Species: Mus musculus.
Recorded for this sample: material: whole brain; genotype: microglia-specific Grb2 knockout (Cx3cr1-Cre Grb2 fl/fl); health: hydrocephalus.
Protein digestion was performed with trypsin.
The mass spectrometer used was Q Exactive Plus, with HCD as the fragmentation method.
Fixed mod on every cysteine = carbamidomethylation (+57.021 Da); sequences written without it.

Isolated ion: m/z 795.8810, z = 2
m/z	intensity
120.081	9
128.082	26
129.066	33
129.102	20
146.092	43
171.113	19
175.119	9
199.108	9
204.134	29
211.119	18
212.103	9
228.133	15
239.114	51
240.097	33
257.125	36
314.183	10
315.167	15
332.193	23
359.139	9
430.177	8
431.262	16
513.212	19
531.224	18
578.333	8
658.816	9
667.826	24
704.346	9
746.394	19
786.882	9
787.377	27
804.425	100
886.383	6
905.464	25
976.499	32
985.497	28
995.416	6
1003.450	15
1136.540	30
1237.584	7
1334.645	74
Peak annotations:
y2 204.134
y3 332.193
y4 431.262
y5 578.333
y7 804.425
y8 905.464
y9 976.499
y10 1136.540
y11 1237.584
y12 1334.645
y12²⁺ 667.826
b2 257.125
y1-H2O 129.102
y3-H2O 314.183
y3-NH3 315.167
y12-H2O²⁺ 658.816
b2-H2O 239.114
b2-NH3 240.097
b9-H2O 995.416
p-H2O²⁺ 786.882
p-NH3²⁺ 787.377
int(PT-CO) 171.113
int(PT) 199.108
int(VQ) 228.133
int(PTC) 359.139
int(PTCA) 430.177
int(PTCAT) 531.224
Imm-F 120.081
Candidates:
* QQPTCATPEFVQGK (very strong)
Modified residues: only the fixed ones | Formula: C68H107N19O23S | Error: -2.1 ppm | Protein: Leucine-rich repeat and immunoglobulin-like domain-containing nogo receptor-interacting protein 1 (Lingo1, Q9D1T0) | Residues: 386-399 | Observed mass: 1589.747 Da